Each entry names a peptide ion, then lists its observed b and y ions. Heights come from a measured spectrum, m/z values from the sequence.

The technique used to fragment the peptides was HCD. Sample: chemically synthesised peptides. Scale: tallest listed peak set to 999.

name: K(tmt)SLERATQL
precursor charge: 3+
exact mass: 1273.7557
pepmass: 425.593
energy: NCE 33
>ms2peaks
132.1019 ... 490 [y1]
223.1522 ... 30 [b2++]
422.2661 ... 300 [b5++]
445.2972 ... 819 [b2]
457.7847 ... 110 [b6++]
508.3085 ... 849 [b7++]
572.3378 ... 999 [b8++]
588.3464 ... 50 [y5]
687.4238 ... 90 [b4]
717.3890 ... 120 [y6]
830.4730 ... 50 [y7]
END

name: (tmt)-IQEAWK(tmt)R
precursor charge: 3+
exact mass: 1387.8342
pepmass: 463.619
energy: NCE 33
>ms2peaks
175.1190 ... 360 [y1]
266.6920 ... 20 [y2++]
343.2543 ... 150 [b1]
359.7317 ... 40 [y3++]
395.2503 ... 999 [y4++]
459.7716 ... 40 [y5++]
471.3128 ... 240 [b2]
523.8008 ... 170 [y6++]
600.3555 ... 460 [b3]
607.8685 ... 470 [b6++]
671.3926 ... 160 [b4]
718.4562 ... 10 [y3]
857.4719 ... 20 [b5]
END

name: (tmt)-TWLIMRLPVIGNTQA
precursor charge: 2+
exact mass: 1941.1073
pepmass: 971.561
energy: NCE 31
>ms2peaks
218.1135 ... 160 [y2]
331.2179 ... 549 [b1]
490.2256 ... 150 [y5]
517.2972 ... 240 [b2]
603.3097 ... 180 [y6]
630.3813 ... 420 [b3]
670.4097 ... 210 [b9++]
726.9518 ... 320 [b10++]
743.4653 ... 440 [b4]
799.4308 ... 320 [y8]
812.4839 ... 330 [b12++]
863.0078 ... 619 [b13++]
874.5058 ... 250 [b5]
927.0370 ... 999 [b14++]
1143.6910 ... 380 [b7]
1199.6565 ... 270 [y11]
1312.7406 ... 230 [y12]
1339.8121 ... 180 [b9]
1425.8246 ... 270 [y13]
1611.9039 ... 190 [y14]
END

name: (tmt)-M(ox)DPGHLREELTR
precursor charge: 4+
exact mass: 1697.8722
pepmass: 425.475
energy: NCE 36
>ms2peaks
175.1190 ... 200 [y1]
276.1666 ... 62 [y2]
351.8648 ... 300 [y8+++]
370.8720 ... 50 [y9+++]
377.2056 ... 62 [b1]
389.2507 ... 87 [y3]
402.2221 ... 87 [y6++]
403.2229 ... 250 [y10+++]
458.7642 ... 462 [y7++]
492.2325 ... 275 [b2]
518.2933 ... 75 [y4]
527.2936 ... 437 [y8++]
555.8044 ... 999 [y9++]
604.3307 ... 100 [y10++]
646.3068 ... 25 [b4]
647.3359 ... 112 [y5]
END

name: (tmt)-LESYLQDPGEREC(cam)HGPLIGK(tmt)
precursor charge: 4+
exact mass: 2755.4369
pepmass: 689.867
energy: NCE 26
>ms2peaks
378.7627 ... 125 [y5++]
407.2734 ... 62 [y6++]
433.2972 ... 312 [y2]
546.3813 ... 187 [y3]
560.3014 ... 999 [y13+++]
667.6493 ... 125 [b15+++]
722.3922 ... 62 [b4]
737.6949 ... 187 [b17+++]
775.3896 ... 125 [b18+++]
839.9485 ... 62 [y13++]
972.4596 ... 125 [b14++]
1000.9703 ... 62 [b15++]
1078.5618 ... 312 [b7]
END

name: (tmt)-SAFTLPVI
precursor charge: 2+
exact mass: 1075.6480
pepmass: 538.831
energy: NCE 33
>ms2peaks
132.1019 ... 60 [y1]
231.1703 ... 50 [y2]
328.2231 ... 410 [y3]
388.2393 ... 30 [b2]
535.3077 ... 80 [b3]
636.3555 ... 559 [b4]
749.4395 ... 999 [b5]
945.5607 ... 70 [b7]
END

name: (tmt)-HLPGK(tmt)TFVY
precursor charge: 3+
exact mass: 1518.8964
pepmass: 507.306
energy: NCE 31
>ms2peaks
182.0812 ... 160 [y1]
240.6602 ... 40 [b2++]
281.1496 ... 100 [y2]
317.6974 ... 50 [b4++]
367.2291 ... 549 [b1]
480.3132 ... 649 [b2]
496.3263 ... 210 [b5++]
520.8026 ... 120 [y7++]
546.8502 ... 559 [b6++]
620.3843 ... 999 [b7++]
669.9185 ... 220 [b8++]
943.5450 ... 50 [y6]
1040.5978 ... 40 [y7]
END

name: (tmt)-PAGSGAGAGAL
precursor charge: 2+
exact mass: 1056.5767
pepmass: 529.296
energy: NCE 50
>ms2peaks
132.1019 ... 360 [y1]
203.1390 ... 100 [y2]
398.2601 ... 200 [b2]
455.2816 ... 210 [b3]
542.3136 ... 160 [b4]
599.3350 ... 999 [b5]
670.3721 ... 380 [b6]
727.3936 ... 919 [b7]
798.4307 ... 120 [b8]
855.4522 ... 80 [b9]
END

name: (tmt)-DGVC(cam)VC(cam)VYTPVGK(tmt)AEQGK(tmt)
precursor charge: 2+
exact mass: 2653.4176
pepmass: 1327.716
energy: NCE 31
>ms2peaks
345.1971 ... 170 [b1]
376.2757 ... 50 [y1]
402.2186 ... 40 [b2]
433.2972 ... 100 [y2]
501.2870 ... 150 [b3]
561.3558 ... 130 [y3]
661.3177 ... 220 [b4]
686.4216 ... 90 [y9++]
690.3984 ... 110 [y4]
736.9455 ... 50 [y10++]
760.3861 ... 270 [b5]
761.4355 ... 180 [y5]
818.4772 ... 80 [y11++]
868.0114 ... 40 [y12++]
920.4167 ... 330 [b6]
947.5020 ... 80 [b13++]
948.0267 ... 90 [y13++]
983.0206 ... 80 [b14++]
997.5609 ... 80 [y14++]
1019.4852 ... 390 [b7]
1047.5419 ... 140 [b15++]
1077.5762 ... 170 [y15++]
1111.5712 ... 200 [b16++]
1118.6934 ... 50 [y6]
1140.0819 ... 40 [b17++]
1155.6211 ... 669 [y17++]
1175.7148 ... 320 [y7]
1182.5485 ... 470 [b8]
1274.7832 ... 50 [y8]
1283.5962 ... 559 [b9]
1371.8361 ... 999 [y9]
1472.8837 ... 380 [y10]
1479.7173 ... 150 [b11]
1635.9470 ... 310 [y11]
1735.0154 ... 110 [y12]
1893.9967 ... 40 [b13]
1895.0461 ... 150 [y13]
END

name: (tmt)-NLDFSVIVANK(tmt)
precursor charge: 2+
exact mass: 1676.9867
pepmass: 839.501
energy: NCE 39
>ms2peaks
344.2131 ... 589 [b1]
376.2757 ... 400 [y1]
457.2972 ... 250 [b2]
490.3187 ... 330 [y2]
561.3558 ... 569 [y3]
572.3242 ... 999 [b3]
660.4242 ... 460 [y4]
719.3926 ... 290 [b4]
773.5082 ... 380 [y5]
806.4246 ... 529 [b5]
872.5767 ... 130 [y6]
905.4930 ... 509 [b6]
959.6087 ... 140 [y7]
1018.5771 ... 310 [b7]
1106.6771 ... 230 [y8]
1117.6455 ... 220 [b8]
1188.6826 ... 60 [b9]
1221.7041 ... 110 [y9]
1334.7881 ... 50 [y10]
END

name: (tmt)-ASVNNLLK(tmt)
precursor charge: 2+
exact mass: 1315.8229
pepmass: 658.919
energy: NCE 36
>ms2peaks
301.2073 ... 509 [b1]
376.2757 ... 999 [y1]
388.2393 ... 480 [b2]
487.3078 ... 320 [b3]
489.3598 ... 739 [y2]
601.3507 ... 290 [b4]
602.4438 ... 230 [y3]
715.3936 ... 500 [b5]
828.4777 ... 769 [b6]
830.5297 ... 390 [y5]
929.5981 ... 150 [y6]
941.5618 ... 400 [b7]
1016.6302 ... 350 [y7]
END

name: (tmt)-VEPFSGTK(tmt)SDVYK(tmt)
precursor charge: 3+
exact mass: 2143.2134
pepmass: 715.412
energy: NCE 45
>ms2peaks
329.2386 ... 989 [b1]
376.2757 ... 819 [y1]
458.2812 ... 999 [b2]
539.3391 ... 460 [y2]
555.3340 ... 100 [b3]
599.3658 ... 50 [y6++]
638.4075 ... 490 [y3]
649.8896 ... 20 [y7++]
678.4004 ... 50 [y8++]
702.4024 ... 140 [b4]
721.9164 ... 70 [y9++]
753.4344 ... 150 [y4]
753.9139 ... 230 [b10++]
789.4344 ... 110 [b5]
795.4506 ... 40 [y10++]
840.4664 ... 300 [y5]
843.9770 ... 130 [y11++]
846.4559 ... 80 [b6]
908.4983 ... 40 [y12++]
947.5035 ... 80 [b7]
END

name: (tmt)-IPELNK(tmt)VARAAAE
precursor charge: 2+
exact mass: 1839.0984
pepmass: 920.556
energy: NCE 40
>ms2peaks
343.2543 ... 999 [b1]
517.2729 ... 40 [y5]
569.3496 ... 110 [b3]
577.3709 ... 20 [b6++]
588.3100 ... 60 [y6]
626.9051 ... 20 [b7++]
636.3853 ... 70 [y10++]
662.4236 ... 20 [b8++]
682.4337 ... 20 [b4]
687.3784 ... 50 [y7]
700.9066 ... 20 [y11++]
740.4742 ... 50 [b9++]
749.4330 ... 410 [y12++]
775.9928 ... 20 [b10++]
796.4766 ... 30 [b5]
1044.6364 ... 40 [y8]
1158.6792 ... 50 [y9]
1271.7633 ... 90 [y10]
1400.8059 ... 30 [y11]
1497.8586 ... 529 [y12]
END

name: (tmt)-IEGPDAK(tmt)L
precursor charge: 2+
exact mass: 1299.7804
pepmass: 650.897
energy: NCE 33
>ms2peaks
343.2543 ... 619 [b1]
472.2969 ... 679 [b2]
489.3598 ... 120 [y2]
529.3184 ... 220 [b3]
560.3969 ... 999 [y3]
585.3502 ... 440 [b7++]
741.3980 ... 749 [b5]
772.4766 ... 190 [y5]
812.4351 ... 70 [b6]
829.4981 ... 539 [y6]
958.5406 ... 450 [y7]
END